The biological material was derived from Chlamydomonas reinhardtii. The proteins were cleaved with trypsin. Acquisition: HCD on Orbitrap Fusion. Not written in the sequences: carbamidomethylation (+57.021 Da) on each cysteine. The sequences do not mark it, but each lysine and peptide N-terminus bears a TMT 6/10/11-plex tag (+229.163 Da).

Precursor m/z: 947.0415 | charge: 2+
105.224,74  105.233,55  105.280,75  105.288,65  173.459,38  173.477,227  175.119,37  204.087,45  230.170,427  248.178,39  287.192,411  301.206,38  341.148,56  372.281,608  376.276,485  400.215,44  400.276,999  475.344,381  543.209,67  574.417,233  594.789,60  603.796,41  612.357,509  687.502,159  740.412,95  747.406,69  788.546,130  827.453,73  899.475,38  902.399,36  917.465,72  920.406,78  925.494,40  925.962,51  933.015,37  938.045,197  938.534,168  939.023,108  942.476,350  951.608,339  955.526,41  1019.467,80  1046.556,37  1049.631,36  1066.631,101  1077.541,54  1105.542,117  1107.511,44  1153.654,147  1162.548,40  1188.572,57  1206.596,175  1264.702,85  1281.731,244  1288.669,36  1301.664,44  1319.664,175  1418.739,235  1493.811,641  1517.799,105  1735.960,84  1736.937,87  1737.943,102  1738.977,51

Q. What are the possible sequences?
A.
* GIPDQSDYTLVVK - 0.99

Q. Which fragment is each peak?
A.
- cleaved tag, 230.170
- b1, 287.192
- internal PDQ, 341.148
- a2, 372.281
- y1, 376.276
- b2, 400.276
- y2, 475.344
- internal PDQSD, 543.209
- y3, 574.417
- b4, 612.357
- y4, 687.502
- b5, 740.412
- y11 2+, 747.406
- y5, 788.546
- b6, 827.453
- parent-H2O 2+, 938.045
- parent-NH3 2+, 938.534
- b7, 942.476
- y6, 951.608
- y7, 1066.631
- a8, 1077.541
- b8, 1105.542
- y8, 1153.654
- b9-H2O, 1188.572
- b9, 1206.596
- y9-NH3, 1264.702
- y9, 1281.731
- b10-H2O, 1301.664
- b10, 1319.664
- b11, 1418.739
- y11, 1493.811
- b12, 1517.799